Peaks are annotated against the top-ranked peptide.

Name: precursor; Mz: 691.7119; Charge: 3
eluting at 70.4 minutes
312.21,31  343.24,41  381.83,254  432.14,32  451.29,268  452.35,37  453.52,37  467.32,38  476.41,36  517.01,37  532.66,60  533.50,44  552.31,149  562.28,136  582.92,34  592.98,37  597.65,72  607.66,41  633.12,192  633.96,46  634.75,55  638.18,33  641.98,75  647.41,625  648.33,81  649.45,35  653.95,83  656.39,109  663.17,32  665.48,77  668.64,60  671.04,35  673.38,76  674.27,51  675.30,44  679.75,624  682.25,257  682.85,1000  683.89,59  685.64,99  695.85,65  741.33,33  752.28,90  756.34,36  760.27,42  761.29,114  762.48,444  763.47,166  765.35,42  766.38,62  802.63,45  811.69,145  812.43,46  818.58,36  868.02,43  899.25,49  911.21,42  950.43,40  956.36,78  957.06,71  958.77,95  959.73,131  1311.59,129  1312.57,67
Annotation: {"y1": 451.29, "y2": 552.31, "y3": 665.48, "y4": 762.48, "y4^2": 381.83, "b10": 1311.59, "b10^2": 656.39, "b12^2": 761.29, "b13^2": 811.69, "b11-H2O^2": 695.85, "b12-H2O^2": 752.28, "b8^2 or y8^2": 562.28, "b10-H2O^2 or y3-H2O": 647.41, "parent-H2O^3": 685.64, "y1 isotope": 452.35, "y4 isotope": 763.47, "b10 isotope": 1312.57}
Best candidate: (+304.21)-TPVC(+45.99)SIDGSTPITK(+304.21)
Confidence in the match: 99%
Other candidates: none close
Formula: C77[13C]14H155N17[15N]4O28S2 | Error: -0.2 ppm | Share of listed intensity explained: 41% | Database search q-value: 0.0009 | Taxon: Homo sapiens | Precursor neutral mass: 2072.114 Da | Stretches of unproven order: T1-T10

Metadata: The sample was sourced from Homo sapiens. Sample conditions: strain: neuroblastoma cell line expressing inducible ALK-BirA*; material: cells; extract: streptavidin pull-down of biotinylated proteins. The peptides result from digestion with trypsin. Spectra were recorded on Orbitrap Fusion Lumos using CID fragmentation. Fragments were measured at unit resolution, so match them within 0.5 m/z.